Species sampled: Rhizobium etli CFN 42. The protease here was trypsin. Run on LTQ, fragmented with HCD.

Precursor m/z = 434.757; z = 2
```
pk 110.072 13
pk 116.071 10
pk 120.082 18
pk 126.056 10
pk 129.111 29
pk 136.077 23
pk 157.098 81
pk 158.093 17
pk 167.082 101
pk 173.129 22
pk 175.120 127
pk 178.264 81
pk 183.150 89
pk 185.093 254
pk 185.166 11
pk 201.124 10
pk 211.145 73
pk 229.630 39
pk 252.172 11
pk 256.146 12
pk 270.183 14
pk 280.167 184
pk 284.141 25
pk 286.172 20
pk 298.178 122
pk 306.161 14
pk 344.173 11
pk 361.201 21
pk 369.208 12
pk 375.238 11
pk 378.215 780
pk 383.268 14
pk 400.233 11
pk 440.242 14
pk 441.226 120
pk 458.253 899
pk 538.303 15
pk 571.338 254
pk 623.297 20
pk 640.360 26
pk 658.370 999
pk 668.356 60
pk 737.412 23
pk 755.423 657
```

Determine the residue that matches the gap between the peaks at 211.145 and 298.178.
The residue mass of serine (S) is 87.032, which matches the gap of 87.033.

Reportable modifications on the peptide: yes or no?
None to report.

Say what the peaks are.
175.120 = y1 +R, 361.201 = y2 +W, 458.253 = y3 +P, 571.338 = y4 +I, 286.172 = y4^2, 658.370 = y5 +S, 755.423 = y6 +P, 378.215 = y6^2, 211.145 = b2 +IP, 298.178 = b3 +S, 158.093 = y1-NH3, 344.173 = y2-NH3, 440.242 = y3-H2O, 441.226 = y3-NH3, 640.360 = y5-H2O, 737.412 = y6-H2O, 369.208 = y6-H2O^2, 280.167 = b3-H2O, 183.150 = a2, 270.183 = a3, 157.098 = PS-CO internal, 167.082 = PS-H2O internal, 173.129 = SI-CO internal, 185.093 = PS internal, 201.124 = SI internal, 256.146 = PW-CO internal, 284.141 = PW internal

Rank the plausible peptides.
IPSIPWR (99%)

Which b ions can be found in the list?
b2 and b3.